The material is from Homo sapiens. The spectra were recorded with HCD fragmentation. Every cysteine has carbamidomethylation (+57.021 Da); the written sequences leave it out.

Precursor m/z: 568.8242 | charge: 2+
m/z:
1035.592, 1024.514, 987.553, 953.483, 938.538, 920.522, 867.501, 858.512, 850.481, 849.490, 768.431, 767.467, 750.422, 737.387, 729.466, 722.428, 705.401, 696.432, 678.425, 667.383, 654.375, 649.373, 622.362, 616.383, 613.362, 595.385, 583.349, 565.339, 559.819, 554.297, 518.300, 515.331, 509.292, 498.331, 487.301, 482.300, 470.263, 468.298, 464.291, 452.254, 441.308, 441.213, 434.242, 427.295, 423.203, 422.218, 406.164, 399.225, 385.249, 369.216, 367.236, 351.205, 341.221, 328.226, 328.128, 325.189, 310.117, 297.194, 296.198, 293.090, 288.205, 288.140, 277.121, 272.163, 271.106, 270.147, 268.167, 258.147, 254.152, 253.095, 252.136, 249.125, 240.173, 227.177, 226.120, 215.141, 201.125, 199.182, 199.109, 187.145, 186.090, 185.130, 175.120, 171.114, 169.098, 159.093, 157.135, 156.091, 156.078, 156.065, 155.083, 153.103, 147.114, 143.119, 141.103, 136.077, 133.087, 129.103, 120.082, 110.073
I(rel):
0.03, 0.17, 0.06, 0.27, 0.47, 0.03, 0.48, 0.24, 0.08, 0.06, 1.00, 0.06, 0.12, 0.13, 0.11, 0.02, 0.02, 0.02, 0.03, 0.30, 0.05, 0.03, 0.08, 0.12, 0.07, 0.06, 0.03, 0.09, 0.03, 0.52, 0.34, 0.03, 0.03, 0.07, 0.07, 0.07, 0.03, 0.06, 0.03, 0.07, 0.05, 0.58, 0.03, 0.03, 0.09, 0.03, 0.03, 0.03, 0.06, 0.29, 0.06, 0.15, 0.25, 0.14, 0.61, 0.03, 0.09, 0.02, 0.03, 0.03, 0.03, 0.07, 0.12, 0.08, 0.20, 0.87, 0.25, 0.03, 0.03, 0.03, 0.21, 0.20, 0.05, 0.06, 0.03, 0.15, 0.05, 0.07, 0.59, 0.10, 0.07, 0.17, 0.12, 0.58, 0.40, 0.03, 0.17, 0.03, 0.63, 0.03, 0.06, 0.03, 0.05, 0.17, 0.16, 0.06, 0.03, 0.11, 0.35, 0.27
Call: TPAVTLLLGDH (confidence 99%)
Elemental formula: C51H85N13O16 | Theoretical neutral mass: 1135.6237 Da | Error: +8.9 ppm | Matched intensity: 73% | Cleavages seen: 10 of 10 | Source protein: tRNA wybutosine-synthesizing protein 2 homolog (TRMT12, Q53H54) | Organism: Homo sapiens | Observed mass: 1135.634 Da
Matched peaks:
y1 +H	156.078
y2 +D	271.106
y3 +G	328.128
y4 +L	441.213
y5 +L	554.297
y6 +L	667.383
y7 +T	768.431
y8 +V	867.501
y9 +A	938.538
y10 +P	1035.592
y10^2	518.300
b2 +TP	199.109
b3 +A	270.147
b4 +V	369.216
b5 +T	470.263
b6 +L	583.349
b7 +L	696.432
y2-H2O	253.095
y3-H2O	310.117
y4-H2O	423.203
y6-H2O	649.373
y6-H2O^2	325.189
y7-H2O	750.422
y8-H2O	849.490
y9-H2O	920.522
y10-H2O^2	509.292
b3-H2O	252.136
b4-H2O	351.205
b5-H2O	452.254
b6-H2O	565.339
b7-H2O	678.425
a2	171.114
a4	341.221
p-H2O^2	559.819
internal PA-CO	141.103
internal PA	169.098
internal TL-CO	187.145
internal LL-CO	199.182
internal VT	201.125
internal TL	215.141
internal LL	227.177
internal AVT-H2O	254.152
internal PAV	268.167
internal AVT	272.163
internal TLL	328.226
internal AVTL	385.249
internal LLGD	399.225
internal VTLL	427.295
internal TLLL	441.308
internal PAVTL	482.300
internal PAVTLL	595.385
Imm-H	110.073